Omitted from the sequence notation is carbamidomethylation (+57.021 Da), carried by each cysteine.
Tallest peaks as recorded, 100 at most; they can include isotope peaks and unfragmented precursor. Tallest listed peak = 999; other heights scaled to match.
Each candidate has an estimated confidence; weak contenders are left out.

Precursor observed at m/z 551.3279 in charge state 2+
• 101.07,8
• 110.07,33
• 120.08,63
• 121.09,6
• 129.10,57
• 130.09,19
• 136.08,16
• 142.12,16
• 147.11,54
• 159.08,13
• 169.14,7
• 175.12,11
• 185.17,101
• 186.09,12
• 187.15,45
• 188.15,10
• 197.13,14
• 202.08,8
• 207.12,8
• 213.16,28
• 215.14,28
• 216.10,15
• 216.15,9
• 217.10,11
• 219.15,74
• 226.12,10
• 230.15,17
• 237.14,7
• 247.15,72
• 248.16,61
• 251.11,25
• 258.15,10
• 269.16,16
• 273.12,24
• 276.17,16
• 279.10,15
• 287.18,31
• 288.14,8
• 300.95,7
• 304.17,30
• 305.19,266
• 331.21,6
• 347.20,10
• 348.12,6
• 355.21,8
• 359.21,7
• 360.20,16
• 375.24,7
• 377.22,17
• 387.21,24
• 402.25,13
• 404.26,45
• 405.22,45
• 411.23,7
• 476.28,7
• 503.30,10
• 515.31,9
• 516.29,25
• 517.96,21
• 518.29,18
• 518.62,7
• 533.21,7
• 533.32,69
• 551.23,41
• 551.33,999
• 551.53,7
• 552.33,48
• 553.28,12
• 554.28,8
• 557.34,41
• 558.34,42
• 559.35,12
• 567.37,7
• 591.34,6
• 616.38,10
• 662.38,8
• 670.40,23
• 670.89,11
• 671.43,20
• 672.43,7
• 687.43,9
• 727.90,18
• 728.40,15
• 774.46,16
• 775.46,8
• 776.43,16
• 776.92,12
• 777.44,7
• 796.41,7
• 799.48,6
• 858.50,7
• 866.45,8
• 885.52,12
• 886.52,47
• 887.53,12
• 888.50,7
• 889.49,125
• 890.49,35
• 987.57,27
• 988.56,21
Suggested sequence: IVN(deam)SALQLSR, 85%
Monoisotopic mass: 1100.6190 Da
Measured neutral mass: 1100.641 Da
Stretches of unproven order: L8-S9
Interpreted peaks: y1 (175.12) | y3 (375.24) | y4 (503.30) | y5 (616.38) | y6 (687.43) | y7 (774.46) | y8 (889.49) | y9 (988.56) | b2 (213.16) | y6-NH3 (670.40) | a2 (185.17) | precursor^2 (551.33) | imm. Q (101.07) | y7 M+1 (775.46) | y8 M+1 (890.49)

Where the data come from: The sample: material: bacterial cells; medium: meat simulation medium; time: exponential growth phase. The peptides result from digestion with trypsin. Peptides were fragmented with HCD and the spectra were recorded on Q Exactive HF-X.